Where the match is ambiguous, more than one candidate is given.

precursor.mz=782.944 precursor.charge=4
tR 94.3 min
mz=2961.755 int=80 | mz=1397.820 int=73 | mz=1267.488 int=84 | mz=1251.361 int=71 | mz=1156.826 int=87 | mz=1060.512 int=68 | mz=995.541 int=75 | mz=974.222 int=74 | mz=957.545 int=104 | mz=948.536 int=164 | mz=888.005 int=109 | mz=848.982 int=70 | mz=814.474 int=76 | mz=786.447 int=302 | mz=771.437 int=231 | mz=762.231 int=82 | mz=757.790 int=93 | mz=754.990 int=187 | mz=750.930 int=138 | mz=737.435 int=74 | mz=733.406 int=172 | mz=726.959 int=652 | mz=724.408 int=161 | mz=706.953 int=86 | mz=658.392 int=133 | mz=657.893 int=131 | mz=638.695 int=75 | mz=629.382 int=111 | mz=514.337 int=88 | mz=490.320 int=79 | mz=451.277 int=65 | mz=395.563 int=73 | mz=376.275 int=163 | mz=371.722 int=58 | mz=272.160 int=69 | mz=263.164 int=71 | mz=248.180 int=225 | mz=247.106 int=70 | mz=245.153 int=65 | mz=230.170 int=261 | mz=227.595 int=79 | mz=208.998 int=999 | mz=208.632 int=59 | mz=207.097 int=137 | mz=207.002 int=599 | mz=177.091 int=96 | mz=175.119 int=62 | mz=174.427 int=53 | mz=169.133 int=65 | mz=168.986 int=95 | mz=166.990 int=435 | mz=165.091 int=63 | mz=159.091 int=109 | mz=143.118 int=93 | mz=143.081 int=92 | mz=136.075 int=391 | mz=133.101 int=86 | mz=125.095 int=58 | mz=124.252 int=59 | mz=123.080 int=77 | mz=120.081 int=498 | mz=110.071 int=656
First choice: (+229.16)-K(+229.16)VNNIETGWALGATFHLLQSLGITS
Match confidence: 0.90
Also possible: none
Intensity explained: 31%
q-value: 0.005
Protein: Ectonucleoside triphosphate diphosphohydrolase 5 (Entpd5, Q9WUZ9)
Protein positions: 403-427
Measured neutral mass: 3127.747 Da
Order taken from the database: K1-I5, E6-T7, L11-T14, F15-H16, L17-I23, T24-S25
Assignments:
207.097	y2
514.337	b5(2+)
629.382	b7(2+)
657.893	b8(2+)
750.930	b9(2+)
786.447	b10(2+)
957.545	b14(2+)
733.406	b16(3+)
948.536	b14-H2O(2+)
272.160	GIT internal
110.071	Imm-H
120.081	Imm-F
159.091	Imm-W
230.170	intact tag
658.392	b8(2+) isotope

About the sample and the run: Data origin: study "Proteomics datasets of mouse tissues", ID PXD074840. The biological source of the sample is Mus musculus. Sample conditions: strain: C57BL/6N; sex: male and female mixed in TMT set. Protease used: trypsin. Instrument used: Orbitrap Exploris 240. Fragmentation used: HCD.